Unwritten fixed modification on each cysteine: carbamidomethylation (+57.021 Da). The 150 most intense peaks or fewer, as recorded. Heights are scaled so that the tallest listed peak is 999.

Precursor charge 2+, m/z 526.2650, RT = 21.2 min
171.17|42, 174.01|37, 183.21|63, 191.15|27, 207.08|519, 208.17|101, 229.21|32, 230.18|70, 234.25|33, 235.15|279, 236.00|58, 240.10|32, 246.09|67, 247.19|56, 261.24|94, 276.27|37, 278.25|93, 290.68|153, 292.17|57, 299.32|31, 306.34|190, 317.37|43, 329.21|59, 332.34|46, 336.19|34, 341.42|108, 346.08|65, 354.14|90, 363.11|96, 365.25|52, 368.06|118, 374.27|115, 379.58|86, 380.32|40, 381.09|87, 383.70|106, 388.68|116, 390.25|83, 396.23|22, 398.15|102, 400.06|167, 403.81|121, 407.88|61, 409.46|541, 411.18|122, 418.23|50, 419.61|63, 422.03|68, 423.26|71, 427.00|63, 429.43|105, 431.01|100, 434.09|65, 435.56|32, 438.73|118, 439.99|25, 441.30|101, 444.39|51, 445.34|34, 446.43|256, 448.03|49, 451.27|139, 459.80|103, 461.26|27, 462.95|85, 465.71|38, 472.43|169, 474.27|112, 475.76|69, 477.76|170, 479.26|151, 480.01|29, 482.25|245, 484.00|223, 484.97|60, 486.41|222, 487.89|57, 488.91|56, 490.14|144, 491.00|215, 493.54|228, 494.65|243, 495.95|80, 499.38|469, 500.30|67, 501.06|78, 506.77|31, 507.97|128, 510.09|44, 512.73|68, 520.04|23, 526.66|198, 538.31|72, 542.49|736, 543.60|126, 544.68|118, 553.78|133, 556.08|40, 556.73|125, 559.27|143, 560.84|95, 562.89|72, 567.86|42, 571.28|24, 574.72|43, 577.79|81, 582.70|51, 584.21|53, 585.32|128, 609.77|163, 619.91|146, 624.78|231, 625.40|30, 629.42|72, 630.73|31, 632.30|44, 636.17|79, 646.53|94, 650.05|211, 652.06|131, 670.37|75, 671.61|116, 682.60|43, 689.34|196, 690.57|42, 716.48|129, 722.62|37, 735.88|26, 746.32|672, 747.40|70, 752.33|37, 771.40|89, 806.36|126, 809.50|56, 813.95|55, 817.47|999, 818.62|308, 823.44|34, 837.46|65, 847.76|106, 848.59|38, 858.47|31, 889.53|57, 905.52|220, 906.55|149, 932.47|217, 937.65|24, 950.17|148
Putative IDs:
#1 YAAGM(ox)PQAVK	0.95
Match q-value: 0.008
Order taken from the database: Y1-A2, P6-Q7
Fragment ions: {"246.09": "y2", "317.37": "y3", "542.49": "y5", "689.34": "y6", "746.32": "y7", "817.47": "y8", "409.46": "y8++", "235.15": "b2", "306.34": "b3", "363.11": "b4", "806.36": "b8", "905.52": "b9", "207.08": "a2", "278.25": "a3", "543.60": "y5 isotope", "747.40": "y7 isotope", "818.62": "y8 isotope", "906.55": "b9 isotope"}

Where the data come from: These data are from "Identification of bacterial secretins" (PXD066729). The proteins underwent trypsin digestion. Instrument used: LTQ Orbitrap Elite. Fragmentation used: CID. Fragments were measured at unit resolution, so match them within 0.5 m/z.